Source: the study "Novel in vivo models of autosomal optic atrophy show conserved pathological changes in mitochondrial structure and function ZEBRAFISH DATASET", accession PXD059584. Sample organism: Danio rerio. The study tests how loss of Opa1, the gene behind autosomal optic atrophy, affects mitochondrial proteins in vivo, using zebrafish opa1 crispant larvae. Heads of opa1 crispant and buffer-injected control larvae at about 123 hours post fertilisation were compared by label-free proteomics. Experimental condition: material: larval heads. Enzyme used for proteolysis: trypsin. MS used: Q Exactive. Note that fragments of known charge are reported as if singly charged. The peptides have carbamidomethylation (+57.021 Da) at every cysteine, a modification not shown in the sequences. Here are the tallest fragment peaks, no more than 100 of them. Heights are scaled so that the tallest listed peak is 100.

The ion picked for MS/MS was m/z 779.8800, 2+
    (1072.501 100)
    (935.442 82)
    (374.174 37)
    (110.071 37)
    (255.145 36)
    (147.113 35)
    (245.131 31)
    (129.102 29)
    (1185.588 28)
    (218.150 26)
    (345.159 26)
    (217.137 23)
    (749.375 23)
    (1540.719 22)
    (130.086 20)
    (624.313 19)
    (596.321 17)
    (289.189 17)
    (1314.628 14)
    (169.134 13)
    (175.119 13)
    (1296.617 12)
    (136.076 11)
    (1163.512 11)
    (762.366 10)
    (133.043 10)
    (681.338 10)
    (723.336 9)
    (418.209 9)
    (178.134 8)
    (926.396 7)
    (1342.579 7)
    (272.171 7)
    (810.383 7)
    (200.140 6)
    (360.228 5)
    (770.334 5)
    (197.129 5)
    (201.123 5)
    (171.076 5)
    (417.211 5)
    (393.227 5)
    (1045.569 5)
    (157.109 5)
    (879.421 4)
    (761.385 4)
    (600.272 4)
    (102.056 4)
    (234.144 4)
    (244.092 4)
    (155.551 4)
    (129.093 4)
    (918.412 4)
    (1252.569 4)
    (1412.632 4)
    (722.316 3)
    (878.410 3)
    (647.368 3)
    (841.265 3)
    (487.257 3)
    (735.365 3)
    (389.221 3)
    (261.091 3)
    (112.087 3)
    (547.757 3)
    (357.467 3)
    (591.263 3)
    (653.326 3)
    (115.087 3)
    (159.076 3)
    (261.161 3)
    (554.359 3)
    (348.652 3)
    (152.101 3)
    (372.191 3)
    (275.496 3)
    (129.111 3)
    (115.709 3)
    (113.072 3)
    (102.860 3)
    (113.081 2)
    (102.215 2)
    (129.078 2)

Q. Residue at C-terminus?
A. Lysine, i.e. K.

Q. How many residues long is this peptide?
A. 16 residues in total.

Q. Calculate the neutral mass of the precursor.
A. Neutral mass: 1557.745 Da; formula: (m/z − 1.00728) × 2.

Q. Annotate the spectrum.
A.
147.11 → y1+ +K
218.15 → y2+ +A
289.19 → y3+ +A
360.23 → y4+ +A
749.38 → y9+
878.41 → y10+ +E
935.44 → y11+ +G
1072.50 → y12+ +H
1185.59 → y13+ +L
1314.63 → y14+ +E
723.34 → y15++ +M
245.13 → b2+ +LM
374.17 → b3+ +E
487.26 → b4+ +L
624.31 → b5+ +H
681.34 → b6+ +G
810.38 → b7+ +E
600.27 → b12++
1412.63 → b15+ +AAA
129.10 → y1-H2O+
130.09 → y1-NH3+
200.14 → y2-H2O+
201.12 → y2-NH3+
918.41 → y11-NH3+
1296.62 → y14-H2O+
591.26 → b12-H2O++
1252.57 → b13-H2O+
217.14 → a2+
596.32 → a5+
159.08 → SA internal
244.09 → GEG internal
261.09 → ME internal
102.06 → Imm-E
110.07 → Imm-H

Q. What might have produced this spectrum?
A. LMELHGEGGSTSAAAK
Confidence: 99%
Close rivals: -